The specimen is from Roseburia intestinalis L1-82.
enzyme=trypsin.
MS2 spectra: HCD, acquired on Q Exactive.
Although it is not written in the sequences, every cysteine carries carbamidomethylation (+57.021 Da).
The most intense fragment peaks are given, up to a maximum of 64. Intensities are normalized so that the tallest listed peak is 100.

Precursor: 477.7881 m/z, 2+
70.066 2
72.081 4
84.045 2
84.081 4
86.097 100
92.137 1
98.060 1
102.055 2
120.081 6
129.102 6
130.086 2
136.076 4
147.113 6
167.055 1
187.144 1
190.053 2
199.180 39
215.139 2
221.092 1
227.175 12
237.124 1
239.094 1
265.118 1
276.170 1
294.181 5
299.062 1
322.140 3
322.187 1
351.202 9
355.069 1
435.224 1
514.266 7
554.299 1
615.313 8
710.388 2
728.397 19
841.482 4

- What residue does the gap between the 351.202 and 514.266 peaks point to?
  Gap: 163.064 | Match: tyrosine (Y) | Residue mass: 163.063

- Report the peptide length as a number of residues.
  8 residues in total.

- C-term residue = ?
  The residue is lysine (K).

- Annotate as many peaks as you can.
  84.081 is imm K-NH3, 86.097 is imm L/I, 120.081 is imm F, 129.102 is y1-H2O, 130.086 is y1-NH3, 136.076 is imm Y, 147.113 is y1, 187.144 is LT-CO internal, 199.180 is a2, 215.139 is LT internal, 221.092 is YG internal, 227.175 is b2, 237.124 is TY-CO internal, 265.118 is TY internal, 276.170 is y2-H2O, 294.181 is y2, 322.140 is TYG internal, 351.202 is y3, 435.224 is LTYG internal, 514.266 is y4, 615.313 is y5, 710.388 is y6-H2O, 728.397 is y6, 841.482 is y7

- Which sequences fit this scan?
  LLLTYGFK, probability 99%

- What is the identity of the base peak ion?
  Ion: imm L/I. m/z: 86.097. Corresponds to the immonium ion of leucine or isoleucine.

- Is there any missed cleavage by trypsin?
  It has none.